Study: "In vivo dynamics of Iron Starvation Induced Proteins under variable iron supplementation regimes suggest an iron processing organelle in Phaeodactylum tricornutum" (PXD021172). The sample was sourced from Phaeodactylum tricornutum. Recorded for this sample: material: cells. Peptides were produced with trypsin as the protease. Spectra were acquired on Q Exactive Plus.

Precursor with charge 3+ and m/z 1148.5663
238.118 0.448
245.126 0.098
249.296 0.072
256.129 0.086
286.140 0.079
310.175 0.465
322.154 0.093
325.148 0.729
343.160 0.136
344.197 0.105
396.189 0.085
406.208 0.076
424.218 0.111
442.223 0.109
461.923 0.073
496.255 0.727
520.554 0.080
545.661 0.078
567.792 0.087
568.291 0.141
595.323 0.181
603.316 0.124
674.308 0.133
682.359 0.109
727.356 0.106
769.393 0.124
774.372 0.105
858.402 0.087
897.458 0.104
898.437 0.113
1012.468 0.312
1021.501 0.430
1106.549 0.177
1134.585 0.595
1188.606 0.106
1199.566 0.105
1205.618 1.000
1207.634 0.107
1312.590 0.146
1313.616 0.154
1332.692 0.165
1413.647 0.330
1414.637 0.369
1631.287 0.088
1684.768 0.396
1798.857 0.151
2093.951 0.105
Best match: VPFVTNDTFIAPSASVIGDVTNWDQSSVWYK, probability 90%
Mods: none; Matched intensity: 61%; Bond coverage: 14 of 30; Protein match: Gamma carbonic anhydrase (PTTT1_LOCUS17455, A0A8J9T3R0); Location: 7-37; Organism: Phaeodactylum tricornutum; Measured neutral mass: 3442.677 Da; Stretches of unproven order: V1-F3, V4-F9, P12-I17, G18-V20, N22-W23, Y30-K31
Peak labels: b(11) = 1205.618, y(3) = 496.255, b(10) = 1134.585, y(2) = 310.175, internal APS-H2O = 238.118, b(9) = 1021.501, y(14) = 1684.768, y(11) = 1413.647, y(8) = 1012.468, y(4) = 595.323, y(10) = 1312.590, internal PSAS = 343.160, y(6) = 769.393, y(5) = 682.359, b(11)-NH3 = 1188.606, b(3) = 344.197, y(7) = 897.458, internal PF = 245.126, internal APS = 256.129, internal IGD = 286.140